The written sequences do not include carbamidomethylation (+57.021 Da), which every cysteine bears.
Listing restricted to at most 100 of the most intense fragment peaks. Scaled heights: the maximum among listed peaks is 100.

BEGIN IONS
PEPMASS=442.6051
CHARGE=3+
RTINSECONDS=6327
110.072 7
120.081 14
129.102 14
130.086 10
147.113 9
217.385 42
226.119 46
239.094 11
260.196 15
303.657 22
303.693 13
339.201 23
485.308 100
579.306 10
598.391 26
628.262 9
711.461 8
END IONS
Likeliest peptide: TTVLEAILPQLK - very likely
Formula: C61H108N14O18 | Mass error: -2.4 ppm | Intensity explained: 64% | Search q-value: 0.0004 | Protein: Thymidylate kinase (tmk, Q8DSU6) | Residues: 18-29 | Measured neutral mass: 1324.793 Da
Fragment ions: 129.10: y(1)-18; 130.09: y(1)-17; 147.11: y(1); 226.12: int. PQ; 260.20: y(2); 339.20: int. LPQ; 485.31: y(4); 598.39: y(5)

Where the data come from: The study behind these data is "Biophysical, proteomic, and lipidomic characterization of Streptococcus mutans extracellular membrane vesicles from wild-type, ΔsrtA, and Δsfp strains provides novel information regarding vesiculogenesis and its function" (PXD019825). The analysed material came from Streptococcus mutans serotype C. Sample conditions: material: cytoplasmic membrane; medium: Terleckyj defined medium; genotype: wild type. For digestion, trypsin was used. Instrument of acquisition: Q Exactive HF.